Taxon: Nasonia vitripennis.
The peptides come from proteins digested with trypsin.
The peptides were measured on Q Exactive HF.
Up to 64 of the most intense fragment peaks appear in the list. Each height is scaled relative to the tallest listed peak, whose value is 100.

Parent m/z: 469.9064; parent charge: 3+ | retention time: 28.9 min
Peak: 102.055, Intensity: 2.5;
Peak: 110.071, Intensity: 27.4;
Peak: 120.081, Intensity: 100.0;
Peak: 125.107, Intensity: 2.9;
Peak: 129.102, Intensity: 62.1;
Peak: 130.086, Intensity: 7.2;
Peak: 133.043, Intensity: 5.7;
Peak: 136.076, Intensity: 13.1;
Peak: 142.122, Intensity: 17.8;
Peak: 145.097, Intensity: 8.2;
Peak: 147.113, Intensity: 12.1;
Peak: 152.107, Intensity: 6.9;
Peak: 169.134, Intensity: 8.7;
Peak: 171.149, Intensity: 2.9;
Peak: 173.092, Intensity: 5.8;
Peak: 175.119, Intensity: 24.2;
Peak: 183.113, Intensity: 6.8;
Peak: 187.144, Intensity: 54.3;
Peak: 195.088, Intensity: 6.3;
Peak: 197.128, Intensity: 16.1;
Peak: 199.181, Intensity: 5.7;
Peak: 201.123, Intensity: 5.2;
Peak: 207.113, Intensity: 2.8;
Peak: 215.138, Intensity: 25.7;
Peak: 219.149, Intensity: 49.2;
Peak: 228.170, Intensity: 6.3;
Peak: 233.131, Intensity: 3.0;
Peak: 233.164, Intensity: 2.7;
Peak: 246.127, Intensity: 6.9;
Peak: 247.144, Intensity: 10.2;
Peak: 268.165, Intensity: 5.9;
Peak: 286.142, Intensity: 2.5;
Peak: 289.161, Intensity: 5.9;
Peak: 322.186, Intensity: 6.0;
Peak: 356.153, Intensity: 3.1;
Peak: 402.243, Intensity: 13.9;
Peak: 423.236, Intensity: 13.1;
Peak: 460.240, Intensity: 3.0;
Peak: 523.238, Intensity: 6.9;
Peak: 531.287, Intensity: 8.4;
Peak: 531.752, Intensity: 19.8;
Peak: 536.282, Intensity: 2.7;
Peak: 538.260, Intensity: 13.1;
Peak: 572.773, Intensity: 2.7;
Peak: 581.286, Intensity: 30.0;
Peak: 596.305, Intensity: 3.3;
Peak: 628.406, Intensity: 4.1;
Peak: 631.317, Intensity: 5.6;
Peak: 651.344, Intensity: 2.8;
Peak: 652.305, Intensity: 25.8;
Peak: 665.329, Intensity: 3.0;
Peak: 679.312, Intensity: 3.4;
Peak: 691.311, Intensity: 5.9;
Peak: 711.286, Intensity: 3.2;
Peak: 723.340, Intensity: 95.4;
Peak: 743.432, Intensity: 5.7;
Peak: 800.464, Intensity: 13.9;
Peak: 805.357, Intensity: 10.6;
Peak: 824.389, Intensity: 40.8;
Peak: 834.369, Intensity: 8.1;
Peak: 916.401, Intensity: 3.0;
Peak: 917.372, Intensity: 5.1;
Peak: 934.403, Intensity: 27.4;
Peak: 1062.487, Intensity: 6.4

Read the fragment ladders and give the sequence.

The uncharged mass of the precursor at m/z 469.9064 (3+) is 1406.697 Da.

y-ion series, C-terminus onward, starting at 19.018 (water plus a proton):
y1 175.119: +156.101 = R
y2 289.161: +114.042 = N
y3 402.243: +113.082 = L/I
y4 531.287: +129.044 = E
y5 691.311: +160.024 = C(+57.02)
y6 805.357: +114.046 = N
y7 934.403: +129.046 = E
y8 1062.487: +128.084 = K
Difference between MH+ and the last y ion: 345.22 = residues not identified by this step

Sequence with mass gaps: <345.22>KENC(cam)ELNR. L stands for leucine or isoleucine, which have the same mass.

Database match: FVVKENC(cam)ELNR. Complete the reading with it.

FVV accounts for the 345.22 gap (calc. 345.205).
Total: 1406.698 Da calculated, 1406.697 Da from the precursor.

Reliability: 99%
Fragment annotation: 175.119 = y1; 289.161 = y2; 402.243 = y3; 531.287 = y4; 691.311 = y5; 805.357 = y6; 934.403 = y7; 1062.487 = y8; 531.752 = y8++; 581.286 = y9++; 247.144 = b2; 917.372 = y7-NH3; 523.238 = y8-NH3++; 572.773 = y9-NH3++; 219.149 = a2; 102.055 = E immonium; 120.081 = F immonium; 133.043 = C(cam) immonium
Another precursor seems to contribute: LTANDTFR (2+, m/z 469.24): 215.138 = b2; 322.186 = y2; 423.236 = y3; 538.260 = y4; 652.305 = y5; 723.340 = y6; 824.389 = y7